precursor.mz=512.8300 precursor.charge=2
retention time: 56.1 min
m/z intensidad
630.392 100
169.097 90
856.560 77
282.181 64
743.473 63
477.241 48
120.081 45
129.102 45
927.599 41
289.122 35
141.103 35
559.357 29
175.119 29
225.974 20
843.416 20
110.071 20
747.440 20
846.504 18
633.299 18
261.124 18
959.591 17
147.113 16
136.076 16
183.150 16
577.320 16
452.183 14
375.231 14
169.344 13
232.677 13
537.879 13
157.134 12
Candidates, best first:
1) PALIAAIISR (99%)
Calculated monoisotopic mass: 1023.6441 Da
Intensity explained: 54%
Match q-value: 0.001
Neutral mass: 1023.645 Da
Residues the ladder does not order: A6-I7, I8-S9
Peak identities: 630.392 y6 | 169.097 b2 | 856.560 y8 | 282.181 b3 | 743.473 y7 | 927.599 y9 | 141.103 a2 | 559.357 y5 | 175.119 y1 | 375.231 y3

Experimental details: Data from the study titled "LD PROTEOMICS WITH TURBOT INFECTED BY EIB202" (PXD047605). The sample was sourced from Scophthalmus maximus. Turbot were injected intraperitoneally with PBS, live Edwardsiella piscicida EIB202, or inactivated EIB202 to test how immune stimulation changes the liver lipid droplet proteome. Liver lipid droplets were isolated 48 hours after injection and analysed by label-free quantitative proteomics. The protease used was trypsin. Spectra from Q Exactive HF, fragmentation method HCD.